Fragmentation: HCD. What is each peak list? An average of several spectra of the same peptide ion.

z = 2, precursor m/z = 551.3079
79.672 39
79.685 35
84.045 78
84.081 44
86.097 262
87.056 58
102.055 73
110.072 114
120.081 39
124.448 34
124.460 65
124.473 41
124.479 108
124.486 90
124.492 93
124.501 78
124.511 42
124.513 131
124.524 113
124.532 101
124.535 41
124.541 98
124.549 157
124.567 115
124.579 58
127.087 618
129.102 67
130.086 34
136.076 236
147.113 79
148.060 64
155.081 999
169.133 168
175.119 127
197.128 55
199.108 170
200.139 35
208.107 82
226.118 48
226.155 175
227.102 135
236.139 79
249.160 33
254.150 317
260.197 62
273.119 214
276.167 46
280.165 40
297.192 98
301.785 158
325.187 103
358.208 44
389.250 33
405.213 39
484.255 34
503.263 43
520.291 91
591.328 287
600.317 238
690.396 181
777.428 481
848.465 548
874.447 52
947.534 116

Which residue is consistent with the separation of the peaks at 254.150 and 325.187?
Taking the difference yields 71.037, in agreement with alanine (A), residue mass 71.037.

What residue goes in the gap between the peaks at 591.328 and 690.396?
The gap is 99.068, which matches valine (V), residue mass 99.068.

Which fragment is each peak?
155.08 = b2, 127.09 = a2, 848.47 = y8, 777.43 = y7, 254.15 = b3, 591.33 = y5, 86.10 = imm. L/I, 690.40 = y6, 226.16 = a3, 169.13 = PV-CO internal, 175.12 = y1, 947.53 = y9, 325.19 = b4, 297.19 = a4, 520.29 = y4, 236.14 = b3-H2O, 197.13 = PV internal, 276.17 = y2, 503.26 = y4-NH3, 389.25 = y3

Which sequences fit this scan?
GPVASVAMITR, probability 0.99

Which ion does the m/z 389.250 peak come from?
m/z 389.250 is due to y3, that is, the last 3 residues (ITR), charge 1+.

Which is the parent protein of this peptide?
Glucose-6-phosphate 1-dehydrogenase (zwf, P0AC53), residues 472 to 482.

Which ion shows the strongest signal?
The ion observed at m/z 155.081 is b2. It represents the first 2 residues (GP), charge 1+.